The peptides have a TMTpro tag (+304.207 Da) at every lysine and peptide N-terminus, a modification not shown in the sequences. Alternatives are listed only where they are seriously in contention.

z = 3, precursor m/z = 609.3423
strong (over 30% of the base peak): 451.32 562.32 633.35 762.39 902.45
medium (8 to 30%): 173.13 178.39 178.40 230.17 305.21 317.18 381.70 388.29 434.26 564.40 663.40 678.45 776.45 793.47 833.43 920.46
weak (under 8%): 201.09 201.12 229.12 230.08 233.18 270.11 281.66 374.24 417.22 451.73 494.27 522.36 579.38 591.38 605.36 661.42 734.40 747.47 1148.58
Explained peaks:
451.32 y1 +K
564.40 y2 +L
678.45 y3 +N
793.47 y4 +D
434.26 b1 +E
562.32 b2 +Q
633.35 b3 +A
762.39 b4 +E
833.43 b5 +A
920.46 b6 +S
1148.58 b8 +ID
661.42 y3-NH3
776.45 y4-NH3
902.45 b6-H2O
605.36 a3
734.40 a4
173.13 internal SI-CO
201.09 internal AE
201.12 internal SI
229.12 internal ID
230.08 internal DN
305.21 cleaved tag
Top candidate: EQAEASIDNLK (prob. 99%)
Modified residues: only the fixed ones
Monoisotopic mass: 1825.0078 Da
Error: -1.5 ppm
Bonds covered: 10 of 10
Protein: Protein ZEO1 (ZEO1, Q08245)
Position in protein: 35-45
Species: Saccharomyces cerevisiae
Precursor neutral mass: 1825.005 Da
Residues the ladder does not order: none

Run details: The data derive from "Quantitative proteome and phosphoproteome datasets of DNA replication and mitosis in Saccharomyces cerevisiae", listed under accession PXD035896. The sample was sourced from Saccharomyces cerevisiae. Recorded for this sample: strain: W303; material: cells; genotype: wild type; medium: YEPD (yeast extract, peptone, glucose); method: TMT isobaric labelling. The protein sample was treated with trypsin for digestion. Method used for fragmentation: HCD.